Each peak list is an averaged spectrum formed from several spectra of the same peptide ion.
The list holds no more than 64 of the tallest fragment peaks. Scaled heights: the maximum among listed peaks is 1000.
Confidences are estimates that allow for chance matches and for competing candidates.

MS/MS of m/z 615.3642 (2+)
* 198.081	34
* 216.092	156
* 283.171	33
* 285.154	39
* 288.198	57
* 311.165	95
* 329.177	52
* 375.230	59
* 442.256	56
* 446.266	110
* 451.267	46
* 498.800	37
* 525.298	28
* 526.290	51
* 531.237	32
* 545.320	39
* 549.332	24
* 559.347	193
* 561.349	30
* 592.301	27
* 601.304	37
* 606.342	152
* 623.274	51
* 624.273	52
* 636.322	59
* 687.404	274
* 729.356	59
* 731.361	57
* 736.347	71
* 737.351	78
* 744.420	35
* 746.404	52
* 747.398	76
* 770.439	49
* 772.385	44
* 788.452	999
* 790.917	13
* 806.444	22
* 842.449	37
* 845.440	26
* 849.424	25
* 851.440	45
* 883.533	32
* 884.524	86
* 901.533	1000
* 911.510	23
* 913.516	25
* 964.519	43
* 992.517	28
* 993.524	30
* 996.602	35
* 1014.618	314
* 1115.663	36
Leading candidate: NTILTQIASIR
Match confidence: secure
Molecular formula: C53H96N16O17 | Monoisotopic mass: 1228.7139 Da | Matched intensity: 74%
Fragment ions:
* 198.081	34 b2-H2O
* 216.092	156 b2
* 283.171	33 ?
* 285.154	39 ?
* 288.198	57 y2
* 311.165	95 b3-H2O
* 329.177	52 b3
* 375.230	59 y3
* 442.256	56 b4
* 446.266	110 y4
* 451.267	46 y8++
* 498.800	37 y9-H2O++
* 525.298	28 b5-H2O
* 526.290	51 ?
* 531.237	32 ?
* 545.320	39 ?
* 549.332	24 y10-H2O++
* 559.347	193 y5
* 561.349	30 ?
* 592.301	27 ?
* 601.304	37 ?
* 606.342	152 precursor-H2O++
* 623.274	51 ?
* 624.273	52 ?
* 636.322	59 ?
* 687.404	274 y6
* 729.356	59 ?
* 731.361	57 ?
* 736.347	71 ?
* 737.351	78 ?
* 744.420	35 ?
* 746.404	52 ?
* 747.398	76 ?
* 770.439	49 y7-H2O
* 772.385	44 ?
* 788.452	999 y7
* 790.917	13 ?
* 806.444	22 ?
* 842.449	37 ?
* 845.440	26 ?
* 849.424	25 ?
* 851.440	45 ?
* 883.533	32 ?
* 884.524	86 ?
* 901.533	1000 y8
* 911.510	23 ?
* 913.516	25 ?
* 964.519	43 ?
* 992.517	28 ?
* 993.524	30 ?
* 996.602	35 y9-H2O
* 1014.618	314 y9
* 1115.663	36 y10

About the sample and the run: Organism(s): Zea mays. Note that fragmentation was by CID.